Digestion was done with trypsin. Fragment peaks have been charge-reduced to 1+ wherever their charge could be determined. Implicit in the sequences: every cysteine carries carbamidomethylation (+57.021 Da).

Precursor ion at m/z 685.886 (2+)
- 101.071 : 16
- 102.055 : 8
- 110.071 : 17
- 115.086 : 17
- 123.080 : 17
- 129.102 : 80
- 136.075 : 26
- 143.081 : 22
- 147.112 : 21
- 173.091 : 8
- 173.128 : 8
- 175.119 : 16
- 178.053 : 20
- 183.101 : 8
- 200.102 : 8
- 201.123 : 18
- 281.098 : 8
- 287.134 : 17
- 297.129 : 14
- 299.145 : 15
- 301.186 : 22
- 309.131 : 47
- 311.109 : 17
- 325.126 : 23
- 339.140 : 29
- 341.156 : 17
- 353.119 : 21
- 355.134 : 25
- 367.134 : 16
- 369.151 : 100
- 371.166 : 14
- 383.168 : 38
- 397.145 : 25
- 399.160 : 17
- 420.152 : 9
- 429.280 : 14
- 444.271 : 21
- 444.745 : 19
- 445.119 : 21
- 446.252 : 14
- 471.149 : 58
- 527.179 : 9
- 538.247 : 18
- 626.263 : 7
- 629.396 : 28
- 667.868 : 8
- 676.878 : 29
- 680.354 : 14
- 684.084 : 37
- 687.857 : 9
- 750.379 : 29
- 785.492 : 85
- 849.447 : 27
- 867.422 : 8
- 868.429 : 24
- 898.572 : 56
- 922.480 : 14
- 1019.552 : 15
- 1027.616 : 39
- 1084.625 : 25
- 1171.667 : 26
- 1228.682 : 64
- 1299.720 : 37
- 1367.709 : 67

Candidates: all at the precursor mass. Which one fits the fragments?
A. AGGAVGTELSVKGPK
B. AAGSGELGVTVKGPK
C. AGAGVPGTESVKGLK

Choice B (AAGSGELGVTVKGPK).

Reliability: high, 99%
Fragment annotation: 147.11 y1, 301.19 y3, 429.28 y4, 629.40 y6, 785.49 y8, 898.57 y9, 1027.62 y10, 1084.63 y11, 1171.67 y12, 1228.68 y13, 1299.72 y14, 143.08 b2, 200.10 b3, 287.13 b4, 129.10 y1-H2O, 115.09 a2, 676.88 precursor-H2O++, 102.06 imm. E